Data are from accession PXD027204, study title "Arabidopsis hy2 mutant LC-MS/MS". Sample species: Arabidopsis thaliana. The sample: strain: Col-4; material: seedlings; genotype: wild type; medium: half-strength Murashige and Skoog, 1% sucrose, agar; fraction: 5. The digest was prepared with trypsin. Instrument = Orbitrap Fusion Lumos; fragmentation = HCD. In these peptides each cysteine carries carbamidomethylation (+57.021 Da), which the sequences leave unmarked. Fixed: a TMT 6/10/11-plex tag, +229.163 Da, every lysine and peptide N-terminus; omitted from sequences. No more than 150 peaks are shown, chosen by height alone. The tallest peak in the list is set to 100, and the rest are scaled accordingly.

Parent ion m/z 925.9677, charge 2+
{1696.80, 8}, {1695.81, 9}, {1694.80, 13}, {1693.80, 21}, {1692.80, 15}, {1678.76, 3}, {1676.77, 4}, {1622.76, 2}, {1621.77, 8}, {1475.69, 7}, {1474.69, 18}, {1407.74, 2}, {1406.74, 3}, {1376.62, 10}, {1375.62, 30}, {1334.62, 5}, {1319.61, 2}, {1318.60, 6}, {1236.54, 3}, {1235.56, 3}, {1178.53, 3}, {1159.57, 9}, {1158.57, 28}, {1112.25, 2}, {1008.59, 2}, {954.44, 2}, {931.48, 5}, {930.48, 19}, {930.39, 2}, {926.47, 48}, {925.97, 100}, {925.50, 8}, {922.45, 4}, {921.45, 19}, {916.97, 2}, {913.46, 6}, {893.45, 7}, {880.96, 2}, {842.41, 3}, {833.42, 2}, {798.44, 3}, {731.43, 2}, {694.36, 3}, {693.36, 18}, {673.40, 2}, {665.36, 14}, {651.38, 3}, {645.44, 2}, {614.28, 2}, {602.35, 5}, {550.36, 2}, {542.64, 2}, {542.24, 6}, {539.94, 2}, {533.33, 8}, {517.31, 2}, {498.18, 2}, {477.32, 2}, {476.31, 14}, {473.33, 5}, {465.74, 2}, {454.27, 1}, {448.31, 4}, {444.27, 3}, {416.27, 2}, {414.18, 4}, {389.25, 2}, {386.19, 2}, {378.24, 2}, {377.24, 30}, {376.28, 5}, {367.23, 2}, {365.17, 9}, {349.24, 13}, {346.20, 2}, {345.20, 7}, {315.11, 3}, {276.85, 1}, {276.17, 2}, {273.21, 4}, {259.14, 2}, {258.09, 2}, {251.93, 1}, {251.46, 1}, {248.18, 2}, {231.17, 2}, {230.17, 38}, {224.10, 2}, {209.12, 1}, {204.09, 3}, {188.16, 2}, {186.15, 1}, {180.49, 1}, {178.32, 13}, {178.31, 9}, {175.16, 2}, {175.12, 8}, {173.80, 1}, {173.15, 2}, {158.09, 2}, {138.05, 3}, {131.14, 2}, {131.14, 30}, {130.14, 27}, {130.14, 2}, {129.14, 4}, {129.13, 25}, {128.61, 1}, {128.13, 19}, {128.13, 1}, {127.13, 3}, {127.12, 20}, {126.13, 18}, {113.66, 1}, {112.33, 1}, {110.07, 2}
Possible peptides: {"FVGCPMPCGVQITR": 0.99}
PTMs: only the fixed ones; Theoretical neutral mass: 1849.9204 Da; Matched intensity: 74%; Bond coverage: 12 of 13; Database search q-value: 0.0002; Source protein: Serine decarboxylase (SDC, Q9MA74); Location: 315-328; Species: Arabidopsis thaliana
Ion assignments:
126.13 → tag reporter
127.12 → tag reporter
127.13 → tag reporter
128.13 → tag reporter
128.13 → tag reporter
129.13 → tag reporter
129.14 → tag reporter
130.14 → tag reporter
130.14 → tag reporter
131.14 → tag reporter
131.14 → tag reporter
158.09 → y1-17
175.12 → y1
230.17 → tag ion
231.17 → tag ion 13C
258.09 → internal CP
259.14 → y2-17
276.17 → y2
315.11 → internal GCP
349.24 → a1
377.24 → b1
378.24 → b1 13C
389.25 → y3
414.18 → internal VGCP
448.31 → a2
465.74 → y8^2
476.31 → b2
517.31 → y4
533.33 → b3
542.24 → internal PCGVQ
665.36 → a4
673.40 → y6
693.36 → b4
694.36 → b4 13C
833.42 → y7
893.45 → a6
913.46 → y8-17
916.97 → p-18^2
921.45 → b6
922.45 → b6 13C
925.97 → p^2
926.47 → p^2 13C
930.48 → y8
931.48 → y8 13C
1158.57 → y10
1159.57 → y10 13C
1178.53 → b8
1235.56 → b9
1318.60 → y11
1319.61 → y11 13C
1334.62 → b10
1375.62 → y12
1376.62 → y12 13C
1474.69 → y13
1475.69 → y13 13C